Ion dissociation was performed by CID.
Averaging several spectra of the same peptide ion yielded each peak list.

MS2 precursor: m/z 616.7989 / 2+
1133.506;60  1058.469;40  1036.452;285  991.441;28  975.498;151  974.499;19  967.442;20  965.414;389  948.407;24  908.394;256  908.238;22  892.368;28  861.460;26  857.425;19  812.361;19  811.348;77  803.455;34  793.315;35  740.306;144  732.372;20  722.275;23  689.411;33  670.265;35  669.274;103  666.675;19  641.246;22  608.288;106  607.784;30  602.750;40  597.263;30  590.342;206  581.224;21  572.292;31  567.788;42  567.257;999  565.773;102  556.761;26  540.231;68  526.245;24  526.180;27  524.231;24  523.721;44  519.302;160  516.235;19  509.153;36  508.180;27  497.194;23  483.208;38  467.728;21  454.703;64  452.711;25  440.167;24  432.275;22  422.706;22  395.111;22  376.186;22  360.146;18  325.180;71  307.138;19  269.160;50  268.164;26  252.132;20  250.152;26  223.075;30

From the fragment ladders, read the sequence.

The neutral mass is 1231.583 Da for the 2+ precursor at m/z 616.7989.

y ions in order from the C-terminus, measured from water plus a proton (19.018):
y ion 540.231: +521.213 = a gap (residues unknown)
y ion 669.274: +129.043 = E
y ion 740.306: +71.032 = A
y ion 811.348: +71.042 = A
y ion 908.394: +97.046 = P
y ion 965.414: +57.020 = G
y ion 1036.452: +71.038 = A
y ion 1133.506: +97.054 = P
Delta mass, final y ion to intact peptide (MH+): 99.08 = V

b ladder from the N-terminus, baseline proton = 1.007:
b ion 268.164: +267.157 = a gap (residues unknown)
b ion 325.180: +57.016 = G
b ion 1058.469: +733.289 = a gap (residues unknown)
Step from the final b ion to the whole peptide (MH+ - H2O): 156.11 = R

b 1058.469 plus y 540.231 differs from the neutral mass plus two protons by 365.10 = a gap (residues unknown)

That gives VPAGPAAE<gap 365.10>R; these steps do not settle the rest.

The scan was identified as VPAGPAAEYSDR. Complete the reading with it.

365.10 = YSD (calculated 365.122)
Calculated mass 1231.583 Da; observed 1231.583 Da.

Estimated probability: 99%
Ions assigned: {"b(3)-H2O+": 250.152, "b(3)+": 268.164, "b(4)+": 325.180, "y(3)-NH3+": 360.146, "y(8)++": 454.703, "y(9)++": 483.208, "y(4)+": 540.231, "y(11)++": 567.257, "precursor-H2O++": 607.784, "precursor-NH3++": 608.288, "y(5)+": 669.274, "y(6)+": 740.306, "y(7)+": 811.348, "y(7)+ isotope": 812.361, "y(8)+": 908.394, "y(9)-NH3+": 948.407, "y(9)+": 965.414, "y(10)+": 1036.452, "b(11)+": 1058.469, "y(11)+": 1133.506}